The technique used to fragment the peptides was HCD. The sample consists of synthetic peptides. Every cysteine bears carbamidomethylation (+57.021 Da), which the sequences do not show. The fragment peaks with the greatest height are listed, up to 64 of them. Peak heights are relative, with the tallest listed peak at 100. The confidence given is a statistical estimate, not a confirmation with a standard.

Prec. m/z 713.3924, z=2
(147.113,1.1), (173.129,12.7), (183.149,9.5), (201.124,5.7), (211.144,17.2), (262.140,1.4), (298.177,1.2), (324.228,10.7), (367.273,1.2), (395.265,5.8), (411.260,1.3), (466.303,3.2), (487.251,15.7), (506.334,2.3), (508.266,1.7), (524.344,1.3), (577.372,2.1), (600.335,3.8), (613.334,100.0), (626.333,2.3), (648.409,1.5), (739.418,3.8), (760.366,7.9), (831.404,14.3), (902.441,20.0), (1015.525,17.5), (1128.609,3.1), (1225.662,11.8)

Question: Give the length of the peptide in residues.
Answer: Number of residues: 13.

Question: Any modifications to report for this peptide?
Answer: Nope.

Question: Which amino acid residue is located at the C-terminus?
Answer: It is lysine (K).

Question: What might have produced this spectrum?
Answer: TVPLLAACLPQDK
Probability: 99%

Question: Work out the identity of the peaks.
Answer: y1 147.11, a2 173.13, internal PL-CO 183.15, b2 201.12, internal PL 211.14, y2 262.14, b3 298.18, internal PLL 324.23, internal PLLA 395.27, b4 411.26, internal PLLAA 466.30, y4 487.25, b5-H2O 506.33, y9 2+ 508.27, b5 524.34, b6-H2O 577.37, y5 600.34, y11 2+ 613.33, internal PLLAAC 626.33, b7-H2O 648.41, y6 760.37, y7 831.40, y8 902.44, y9 1015.53, y10 1128.61, y11 1225.66

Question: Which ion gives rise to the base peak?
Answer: m/z 613.334 represents y11 2+, namely the last 11 residues (PLLAACLPQDK), charge 2+.

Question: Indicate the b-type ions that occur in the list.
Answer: b2, b3, b4 and b5.